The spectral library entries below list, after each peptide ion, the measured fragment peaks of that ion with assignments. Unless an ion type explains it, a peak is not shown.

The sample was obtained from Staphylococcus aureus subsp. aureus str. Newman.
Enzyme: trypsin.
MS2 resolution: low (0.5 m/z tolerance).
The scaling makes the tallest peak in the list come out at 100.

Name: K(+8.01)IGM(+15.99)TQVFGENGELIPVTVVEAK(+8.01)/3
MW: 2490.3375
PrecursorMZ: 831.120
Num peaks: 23
555.5 3 b5
615.4 5 b11²⁺
644.0 3 b12²⁺
683.5 5 b6
699.5 9 b13-H2O²⁺
708.6 13 b13²⁺
755.8 12 b14-H2O²⁺
765.1 23 b14²⁺
782.5 8 b7
812.7 38 b15-H2O²⁺
821.4 6 b15²⁺
850.6 100 y8
851.5 24 y8 M+1
901.6 3 a8
929.6 7 b8
963.7 21 y9
964.7 6 y9 M+1
1076.7 21 y10
1077.7 8 y10 M+1
1115.6 6 b10
1505.9 6 y14
1506.9 4 y14 M+1
1642.0 3 b15
Estimated confidence: 99%

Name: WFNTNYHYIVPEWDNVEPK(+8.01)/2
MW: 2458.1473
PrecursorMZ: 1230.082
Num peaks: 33
594.5 8 y5
895.5 17 y7
896.7 4 y7 M+1
946.6 7 b7-NH3
963.5 8 b7
964.6 6 b7 M+1
1063.9 10 y17²⁺
1103.8 6 y9-H2O
1104.8 11 b17²⁺
1109.5 9 b8-NH3
1121.6 100 y9
1122.6 36 y9 M+1
1126.7 22 b8
1127.6 10 b8 M+1
1202.8 6 y10-H2O
1203.8 6 y10-NH3
1220.7 7 y10
1239.7 14 b9
1240.7 5 b9 M+1
1321.8 13 b10-NH3
1322.7 8 b10-NH3 M+1
1333.8 22 y11
1334.9 9 y11 M+1
1338.7 71 b10
1339.8 49 b10 M+1
1496.9 21 y12
1498.0 9 y12 M+1
1565.0 6 b12
1633.9 17 y13
1635.0 9 y13 M+1
1797.0 4 y14
1865.9 8 b14
1867.0 9 b14 M+1
Estimated confidence: 99%